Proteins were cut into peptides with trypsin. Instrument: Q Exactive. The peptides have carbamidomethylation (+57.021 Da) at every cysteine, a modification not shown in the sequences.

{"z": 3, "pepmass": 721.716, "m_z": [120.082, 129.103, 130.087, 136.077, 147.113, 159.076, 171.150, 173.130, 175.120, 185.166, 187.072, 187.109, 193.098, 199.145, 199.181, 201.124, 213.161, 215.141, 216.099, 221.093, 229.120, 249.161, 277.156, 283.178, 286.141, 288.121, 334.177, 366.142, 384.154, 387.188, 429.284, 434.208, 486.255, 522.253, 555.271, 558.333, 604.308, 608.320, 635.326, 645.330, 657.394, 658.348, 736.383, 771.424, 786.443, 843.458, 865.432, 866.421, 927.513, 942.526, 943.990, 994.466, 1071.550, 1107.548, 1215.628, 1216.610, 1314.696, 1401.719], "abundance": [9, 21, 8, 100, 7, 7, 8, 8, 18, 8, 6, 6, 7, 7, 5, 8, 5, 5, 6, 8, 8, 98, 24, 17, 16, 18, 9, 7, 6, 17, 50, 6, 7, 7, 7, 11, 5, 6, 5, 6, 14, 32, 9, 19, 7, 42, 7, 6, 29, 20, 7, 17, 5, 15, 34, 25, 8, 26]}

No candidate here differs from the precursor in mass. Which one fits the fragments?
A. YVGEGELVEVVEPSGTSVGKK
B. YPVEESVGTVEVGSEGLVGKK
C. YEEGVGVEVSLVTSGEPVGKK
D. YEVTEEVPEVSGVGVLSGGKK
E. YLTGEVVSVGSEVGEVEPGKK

It's E: YLTGEVVSVGSEVGEVEPGKK. Totals of matched b and y ions: 1 for A, 1 for B, 2 for C, 2 for D and 15 for E.

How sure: secure
Labelled peaks: y1 (147.113); y4 (429.284); y4++ (215.141); y5 (558.333); y6 (657.394); y7 (786.443); y8 (843.458); y9 (942.526); y10 (1071.550); y12 (1215.628); y12++ (608.320); y13 (1314.696); y14 (1401.719); y19++ (943.990); b2 (277.156); y1-H2O (129.103); y1-NH3 (130.087); b6-H2O (645.330); a2 (249.161); internal-TG (159.076); internal-VV-CO (171.150); internal-GE (187.072); internal-VS (187.109); internal-VV (199.145); internal-EV-CO (201.124); internal-EV (229.120); internal-PGK (283.178); internal-GEV (286.141); internal-TGE (288.121); internal-TGEV (387.188); Y immonium (136.077)